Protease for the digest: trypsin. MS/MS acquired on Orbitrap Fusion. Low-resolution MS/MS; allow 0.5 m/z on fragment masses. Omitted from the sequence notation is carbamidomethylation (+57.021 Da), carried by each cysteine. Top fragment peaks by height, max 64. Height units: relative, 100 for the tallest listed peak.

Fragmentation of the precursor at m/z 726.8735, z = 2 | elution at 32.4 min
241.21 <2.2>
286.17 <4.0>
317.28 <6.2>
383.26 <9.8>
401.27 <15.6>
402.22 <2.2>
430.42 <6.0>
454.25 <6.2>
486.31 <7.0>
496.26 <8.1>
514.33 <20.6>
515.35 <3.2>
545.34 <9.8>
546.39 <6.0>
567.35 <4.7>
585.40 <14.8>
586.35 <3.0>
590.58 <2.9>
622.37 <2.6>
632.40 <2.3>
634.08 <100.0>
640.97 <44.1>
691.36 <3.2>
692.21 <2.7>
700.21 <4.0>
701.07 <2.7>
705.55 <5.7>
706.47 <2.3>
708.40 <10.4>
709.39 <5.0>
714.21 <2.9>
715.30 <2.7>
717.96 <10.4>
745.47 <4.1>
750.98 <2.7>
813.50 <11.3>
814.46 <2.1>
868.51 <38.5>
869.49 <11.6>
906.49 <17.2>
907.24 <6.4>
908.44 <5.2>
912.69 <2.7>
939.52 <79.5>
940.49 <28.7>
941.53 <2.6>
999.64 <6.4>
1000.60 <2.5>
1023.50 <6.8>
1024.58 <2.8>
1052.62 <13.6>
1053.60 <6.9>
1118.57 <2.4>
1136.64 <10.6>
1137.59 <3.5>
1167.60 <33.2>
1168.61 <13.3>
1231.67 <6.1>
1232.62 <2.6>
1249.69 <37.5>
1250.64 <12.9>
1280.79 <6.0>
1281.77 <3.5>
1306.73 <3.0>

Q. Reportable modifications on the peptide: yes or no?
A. None to report.

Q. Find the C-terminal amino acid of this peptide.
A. Lysine, i.e. K.

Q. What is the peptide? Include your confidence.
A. TAIDIACYDLIGK
Confidence: secure, 99%

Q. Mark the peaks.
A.
939.52	y8
640.97	y11++
868.51	y7
1249.69	b11
1167.60	y10
940.49	y8 isotope
514.33	b5
401.27	b4
585.40	b6
1052.62	y9
1168.61	y10 isotope
1250.64	b11 isotope
869.49	y7 isotope
1136.64	b10
717.96	prec-H2O++
708.40	y6
383.26	b4-H2O
545.34	y5
496.26	b5-H2O
486.31	a5
1053.60	y9 isotope
1023.50	b9
317.28	y3
1231.67	b11-H2O
1280.79	y11
430.42	y4
908.44	b8
709.39	y6 isotope
567.35	b6-H2O
745.47	b7
286.17	b3
1137.59	b10 isotope
1281.77	y11 isotope
691.36	y6-NH3
515.35	b5 isotope
586.35	b6 isotope
1306.73	b12
1024.58	b9 isotope
1232.62	b11-H2O isotope
1118.57	b10-H2O
402.22	b4 isotope

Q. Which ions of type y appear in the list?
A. y3, y4, y5, y6, y7, y8, y9, y10 and y11.

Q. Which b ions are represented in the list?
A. b3, b4, b5, b6, b7, b8, b9, b10, b11 and b12.

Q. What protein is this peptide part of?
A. Dipeptide epimerase (B2M23_13700, A0AAC9W3Q7), residues 100 to 112; the same sequence is also encoded elsewhere (other genes: 1).